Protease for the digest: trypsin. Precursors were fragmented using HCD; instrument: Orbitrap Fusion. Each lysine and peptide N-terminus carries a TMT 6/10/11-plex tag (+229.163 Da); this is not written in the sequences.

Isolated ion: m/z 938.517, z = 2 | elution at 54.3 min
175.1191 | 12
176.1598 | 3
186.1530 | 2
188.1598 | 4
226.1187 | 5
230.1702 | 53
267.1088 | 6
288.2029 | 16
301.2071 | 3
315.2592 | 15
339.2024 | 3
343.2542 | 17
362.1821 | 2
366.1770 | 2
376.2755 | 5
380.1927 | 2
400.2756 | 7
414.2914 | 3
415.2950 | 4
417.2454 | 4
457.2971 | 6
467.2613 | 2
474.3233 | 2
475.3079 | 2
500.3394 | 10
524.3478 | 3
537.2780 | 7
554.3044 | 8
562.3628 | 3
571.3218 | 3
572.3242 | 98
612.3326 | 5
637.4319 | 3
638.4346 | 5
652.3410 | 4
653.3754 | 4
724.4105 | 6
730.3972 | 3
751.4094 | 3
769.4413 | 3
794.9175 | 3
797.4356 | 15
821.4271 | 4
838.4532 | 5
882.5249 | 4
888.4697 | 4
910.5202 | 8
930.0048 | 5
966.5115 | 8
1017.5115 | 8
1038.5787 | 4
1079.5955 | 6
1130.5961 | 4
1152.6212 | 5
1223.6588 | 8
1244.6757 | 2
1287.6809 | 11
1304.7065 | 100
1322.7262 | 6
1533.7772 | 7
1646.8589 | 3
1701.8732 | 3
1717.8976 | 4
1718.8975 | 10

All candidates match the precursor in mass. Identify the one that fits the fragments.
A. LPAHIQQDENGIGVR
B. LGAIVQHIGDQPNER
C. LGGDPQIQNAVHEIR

C - LGGDPQIQNAVHEIR. Series b and y, matched ions: 3 for A, 4 for B and 23 for C.

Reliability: 0.99
Peak assignments: y1 (175.1191); y2 (288.2029); y3 (417.2454); y4 (554.3044); y5 (653.3754); y6 (724.4105); y7 (838.4532); y8 (966.5115); y9 (1079.5955); y11 (1304.7065); y14 (1533.7772); b1 (343.2542); b2 (400.2756); b3 (457.2971); b4 (572.3242); b6 (797.4356); b7 (910.5202); b8 (1038.5787); b9 (1152.6212); b10 (1223.6588); b11 (1322.7262); b12++ (730.3972); b13++ (794.9175); y4-NH3 (537.2780); y7-NH3 (821.4271); y11-NH3 (1287.6809); a1 (315.2592); a6 (769.4413); a7 (882.5249); precursor-NH3++ (930.0048); int PQ (226.1187); int HE (267.1088); int PQI (339.2024); int HEI-H2O (362.1821); int VHE (366.1770); int HEI (380.1927); int PQIQ (467.2613); int PQIQNA (652.3410); tag ion (230.1702)